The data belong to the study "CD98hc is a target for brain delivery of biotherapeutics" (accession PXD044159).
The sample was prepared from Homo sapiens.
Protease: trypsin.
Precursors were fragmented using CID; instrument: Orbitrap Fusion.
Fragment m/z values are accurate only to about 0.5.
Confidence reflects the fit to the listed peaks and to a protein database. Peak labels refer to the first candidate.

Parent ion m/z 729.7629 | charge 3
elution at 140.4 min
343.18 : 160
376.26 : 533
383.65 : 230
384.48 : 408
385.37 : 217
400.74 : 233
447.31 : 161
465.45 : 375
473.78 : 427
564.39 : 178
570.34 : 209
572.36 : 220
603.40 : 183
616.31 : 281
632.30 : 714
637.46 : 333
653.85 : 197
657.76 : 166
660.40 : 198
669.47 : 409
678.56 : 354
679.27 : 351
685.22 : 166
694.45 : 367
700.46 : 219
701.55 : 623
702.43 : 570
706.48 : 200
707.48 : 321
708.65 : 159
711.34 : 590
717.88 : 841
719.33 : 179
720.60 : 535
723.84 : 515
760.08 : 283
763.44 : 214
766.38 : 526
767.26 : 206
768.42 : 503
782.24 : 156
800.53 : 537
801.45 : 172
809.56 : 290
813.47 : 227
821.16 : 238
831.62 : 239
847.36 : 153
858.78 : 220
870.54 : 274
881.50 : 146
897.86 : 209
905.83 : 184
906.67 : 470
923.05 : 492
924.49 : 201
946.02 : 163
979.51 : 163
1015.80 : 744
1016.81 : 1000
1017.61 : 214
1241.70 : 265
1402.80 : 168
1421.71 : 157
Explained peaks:
y(1) 376.26
y(3) 572.36
y(5) 766.38
y(7) 924.49
y(11)++ 653.85
y(14)++ 809.56
y(16)++ 923.05
b(1) 343.18
b(3) 570.34
b(5) 768.42
b(6) 881.50
b(10)++ 632.30
b(12) 1421.71
b(12)++ 711.34
b(16)++ 906.67
y(4) or b(4) 669.47
y(13)++ or b(13)++ 760.08
precursor-H2O+++ 723.84
y(5) 13C 767.26
Interpretation: [+229.1629]-IQVVVLSASDASPPPVK[+229.1629] + a sodium ion in place of a proton (+21.982 Da) (site open) (prob. 90%)
Taxon: Homo sapiens | Neutral mass: 2186.267 Da